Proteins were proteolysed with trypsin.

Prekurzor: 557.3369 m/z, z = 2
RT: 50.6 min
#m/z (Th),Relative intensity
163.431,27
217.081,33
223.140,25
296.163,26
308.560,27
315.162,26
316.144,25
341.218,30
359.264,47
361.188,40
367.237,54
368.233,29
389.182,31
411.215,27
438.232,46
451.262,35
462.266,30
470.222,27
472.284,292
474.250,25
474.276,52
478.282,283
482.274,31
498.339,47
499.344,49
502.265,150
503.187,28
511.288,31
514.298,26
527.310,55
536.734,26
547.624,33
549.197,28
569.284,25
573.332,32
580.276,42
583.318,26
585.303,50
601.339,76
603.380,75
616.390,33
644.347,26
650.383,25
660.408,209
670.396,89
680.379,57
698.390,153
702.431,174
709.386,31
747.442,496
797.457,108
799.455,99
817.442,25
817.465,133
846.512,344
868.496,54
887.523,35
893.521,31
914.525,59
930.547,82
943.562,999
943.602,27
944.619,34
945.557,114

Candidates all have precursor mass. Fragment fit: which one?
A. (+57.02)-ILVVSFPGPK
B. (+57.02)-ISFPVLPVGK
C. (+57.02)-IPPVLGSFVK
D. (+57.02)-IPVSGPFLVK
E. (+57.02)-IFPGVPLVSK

Option D.

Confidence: high
Fragment assignments:
y9 943.562
y7 747.442
y8 846.512
y9²⁺ 472.284
y6 660.408
y5 603.380
b3 367.237
b8 868.496
PVSGPF internal 585.303
y3 359.264
PVSGP internal 438.232
SGPF internal 389.182
b5 511.288